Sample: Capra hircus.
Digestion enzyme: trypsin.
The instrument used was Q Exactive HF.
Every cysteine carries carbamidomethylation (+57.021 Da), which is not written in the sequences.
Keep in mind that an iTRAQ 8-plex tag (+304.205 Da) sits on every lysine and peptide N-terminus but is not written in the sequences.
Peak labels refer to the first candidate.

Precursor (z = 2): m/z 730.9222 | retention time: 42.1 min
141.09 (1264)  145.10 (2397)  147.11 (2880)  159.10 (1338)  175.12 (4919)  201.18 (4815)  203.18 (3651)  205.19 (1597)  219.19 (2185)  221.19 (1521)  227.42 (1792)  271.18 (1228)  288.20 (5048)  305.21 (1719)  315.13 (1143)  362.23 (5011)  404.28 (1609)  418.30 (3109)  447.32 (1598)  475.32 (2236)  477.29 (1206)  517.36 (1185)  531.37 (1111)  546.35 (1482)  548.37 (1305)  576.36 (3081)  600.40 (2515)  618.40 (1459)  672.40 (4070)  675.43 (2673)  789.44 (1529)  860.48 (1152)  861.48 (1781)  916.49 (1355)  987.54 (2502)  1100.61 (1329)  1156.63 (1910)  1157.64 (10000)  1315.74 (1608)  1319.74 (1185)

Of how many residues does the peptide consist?
It has 12 residues.

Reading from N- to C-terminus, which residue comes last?
R (arginine).

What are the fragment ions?
y1 at 175.12, y2-NH3 at 271.18, y2 at 288.20, internal AAGD at 315.13, b1 at 362.23, a2 at 447.32, b2 at 475.32, b3 at 546.35, y6 at 672.40, b6 at 789.44, b7 at 860.48

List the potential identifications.
GLAAGDAIAEIR
Confidence: 99%
Runners-up: none

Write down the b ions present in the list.
b1, b2, b3, b6 and b7.

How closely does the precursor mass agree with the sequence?
Since the calculated m/z is 730.9223, the error works out to -0.2 ppm.

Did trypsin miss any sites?
Missed cleavages: none.

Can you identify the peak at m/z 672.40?
The ion y6 accounts for m/z 672.40: the last 6 residues (AIAEIR), charge 1+.